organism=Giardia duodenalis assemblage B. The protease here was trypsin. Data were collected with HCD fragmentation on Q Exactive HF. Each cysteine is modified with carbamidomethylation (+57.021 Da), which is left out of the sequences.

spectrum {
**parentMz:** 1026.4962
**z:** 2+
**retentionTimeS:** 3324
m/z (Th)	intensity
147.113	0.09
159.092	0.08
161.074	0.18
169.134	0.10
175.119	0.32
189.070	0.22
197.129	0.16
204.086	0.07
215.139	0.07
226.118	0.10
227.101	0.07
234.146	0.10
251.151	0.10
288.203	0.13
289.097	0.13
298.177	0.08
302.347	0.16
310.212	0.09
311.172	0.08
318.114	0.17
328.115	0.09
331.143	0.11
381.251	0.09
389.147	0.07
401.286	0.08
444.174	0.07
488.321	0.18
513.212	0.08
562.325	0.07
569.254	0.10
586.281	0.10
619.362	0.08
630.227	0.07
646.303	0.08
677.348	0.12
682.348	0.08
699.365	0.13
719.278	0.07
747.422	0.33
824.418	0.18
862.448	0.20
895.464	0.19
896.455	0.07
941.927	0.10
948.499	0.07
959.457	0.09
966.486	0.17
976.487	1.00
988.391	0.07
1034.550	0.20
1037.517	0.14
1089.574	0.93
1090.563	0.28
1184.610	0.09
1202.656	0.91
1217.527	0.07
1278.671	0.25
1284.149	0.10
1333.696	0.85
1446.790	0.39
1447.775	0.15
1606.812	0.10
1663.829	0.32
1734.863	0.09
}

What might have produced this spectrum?
1. GMEAGCLMLINDQMSLLR (90%)

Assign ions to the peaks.
976.487 y8 | 1089.574 y9 | 1202.656 y10 | 1333.696 y11 | 1446.790 y12 | 747.422 y6 | 175.119 y1 | 1663.829 y14 | 189.070 b2 | 862.448 y7 | 161.074 a2 | 488.321 y4 | 318.114 b3 | 288.203 y2 | 289.097 internal-AGC | 331.143 internal-GCL | 1606.812 y13 | 1734.863 y15 | 959.457 y8-NH3 | 619.362 y5 | 401.286 y3 | 719.278 b7 | 389.147 b4